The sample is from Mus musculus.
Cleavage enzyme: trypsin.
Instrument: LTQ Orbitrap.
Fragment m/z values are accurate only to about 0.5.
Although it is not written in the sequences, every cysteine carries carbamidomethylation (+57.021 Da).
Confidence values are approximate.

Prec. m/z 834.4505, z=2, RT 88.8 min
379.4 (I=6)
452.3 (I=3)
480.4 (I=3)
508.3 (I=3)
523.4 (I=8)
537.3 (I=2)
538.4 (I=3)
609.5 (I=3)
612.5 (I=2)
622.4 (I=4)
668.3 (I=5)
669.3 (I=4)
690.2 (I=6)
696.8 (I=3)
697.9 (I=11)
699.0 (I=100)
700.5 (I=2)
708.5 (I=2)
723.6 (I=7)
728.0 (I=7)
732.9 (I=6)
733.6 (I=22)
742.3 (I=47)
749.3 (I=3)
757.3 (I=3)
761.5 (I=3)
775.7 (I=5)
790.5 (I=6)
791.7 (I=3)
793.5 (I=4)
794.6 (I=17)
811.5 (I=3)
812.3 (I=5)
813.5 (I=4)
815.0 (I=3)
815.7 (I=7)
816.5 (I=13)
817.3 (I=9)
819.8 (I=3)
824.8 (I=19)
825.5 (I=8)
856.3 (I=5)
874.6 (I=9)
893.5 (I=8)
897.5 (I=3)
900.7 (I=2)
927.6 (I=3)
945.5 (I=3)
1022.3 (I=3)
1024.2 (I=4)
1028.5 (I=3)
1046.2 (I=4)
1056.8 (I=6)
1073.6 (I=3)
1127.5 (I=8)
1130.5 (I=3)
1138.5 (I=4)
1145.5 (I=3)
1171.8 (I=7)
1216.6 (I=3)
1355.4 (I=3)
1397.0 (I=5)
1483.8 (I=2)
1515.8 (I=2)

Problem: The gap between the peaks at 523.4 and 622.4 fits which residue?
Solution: The spacing of 99.0 matches valine (V), whose residue mass is 99.1.

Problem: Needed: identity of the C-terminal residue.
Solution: It is lysine (K).

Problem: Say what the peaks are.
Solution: y(4) = 452.3; b(5)-NH3 = 480.4; y(5) = 523.4; b(6) = 612.5; y(6) = 622.4; y(13)^2 = 699.0; y(7) = 723.6; y(14)-H2O^2 = 733.6; y(14)^2 = 742.3; y(8) = 794.6; precursor-H2O^2 = 825.5; b(8) = 874.6; b(9)-H2O = 927.6; b(9) = 945.5; y(10) = 1056.8; y(11) = 1171.8; b(12) = 1216.6; y(13) = 1397.0; b(15) = 1515.8

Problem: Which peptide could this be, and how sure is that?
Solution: ALSPQDYVATVADALK(+6) (high)